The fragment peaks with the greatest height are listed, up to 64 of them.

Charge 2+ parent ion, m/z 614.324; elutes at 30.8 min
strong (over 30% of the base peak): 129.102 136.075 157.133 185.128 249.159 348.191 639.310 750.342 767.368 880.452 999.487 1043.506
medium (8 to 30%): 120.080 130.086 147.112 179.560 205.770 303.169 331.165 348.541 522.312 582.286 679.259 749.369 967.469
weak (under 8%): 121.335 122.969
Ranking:
  ALYLQGYNSAK | near certain, 99%
PTMs: none | Chemical formula: C56H86N14O17 | Monoisotopic mass: 1226.6295 Da | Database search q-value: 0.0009 | Precursor neutral mass: 1226.633 Da
Peaks accounted for:
147.112 → y1
582.286 → y5
639.310 → y6
767.368 → y7
880.452 → y8
1043.506 → y9
185.128 → b2
348.191 → b3
129.102 → y1-H2O
130.086 → y1-NH3
750.342 → y7-NH3
157.133 → a2
136.075 → imm(Y)

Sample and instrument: The biological material was derived from Staphylococcus aureus. The sample was digested using trypsin. For these measurements the instrument was Orbitrap Fusion Lumos.